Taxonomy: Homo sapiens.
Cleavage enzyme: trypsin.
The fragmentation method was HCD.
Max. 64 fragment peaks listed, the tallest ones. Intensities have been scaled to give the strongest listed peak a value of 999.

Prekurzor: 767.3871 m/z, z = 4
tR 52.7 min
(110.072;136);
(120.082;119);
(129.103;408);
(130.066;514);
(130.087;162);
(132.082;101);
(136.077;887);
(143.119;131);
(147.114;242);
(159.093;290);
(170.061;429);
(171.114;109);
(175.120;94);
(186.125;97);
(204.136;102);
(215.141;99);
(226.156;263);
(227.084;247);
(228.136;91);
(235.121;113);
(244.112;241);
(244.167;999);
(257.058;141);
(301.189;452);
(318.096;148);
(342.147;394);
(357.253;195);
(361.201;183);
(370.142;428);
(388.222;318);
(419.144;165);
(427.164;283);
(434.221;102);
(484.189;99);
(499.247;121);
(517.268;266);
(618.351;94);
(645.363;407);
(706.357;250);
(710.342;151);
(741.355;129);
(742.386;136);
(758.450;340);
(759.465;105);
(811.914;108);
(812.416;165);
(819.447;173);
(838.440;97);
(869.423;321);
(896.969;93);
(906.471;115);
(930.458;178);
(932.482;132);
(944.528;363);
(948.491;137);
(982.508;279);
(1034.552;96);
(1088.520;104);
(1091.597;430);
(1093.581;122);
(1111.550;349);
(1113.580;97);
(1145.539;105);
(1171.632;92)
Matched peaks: y1 +K = 147.114; y2 +G = 204.136; y3 +P = 301.189; y4 +S = 388.222; y5 +E = 517.268; y6 +K = 645.363; y7 +L = 758.450; y8 +W = 944.528; y9 +F = 1091.597; y14^2+ = 811.914; y16^2+ +GI = 896.969; b8 = 869.423; b9 +L = 982.508; b10 +E = 1111.550; y1-H2O = 129.103; y1-NH3 = 130.087; y2-H2O = 186.125; internal-GI-CO = 143.119; internal-GI = 171.114; internal-IT = 215.141; internal-SDD = 318.096; internal-TSDD = 419.144; H immonium = 110.072; F immonium = 120.082; Y immonium = 136.077; W immonium = 159.093; y14^2+ isotope = 812.416
Top hit: YPTHIEGALEYGITSDDIFWLKESPGK
Confidence: 0.99
PTMs: none
Molecular formula: C142H208N32O44
Backbone bonds with an ion: 14 of 26
Protein: Thioredoxin reductase 2, mitochondrial (TXNRD2, Q9NNW7)
Protein positions: 194-220
Protein's organism: Homo sapiens
Measured neutral mass: 3065.519 Da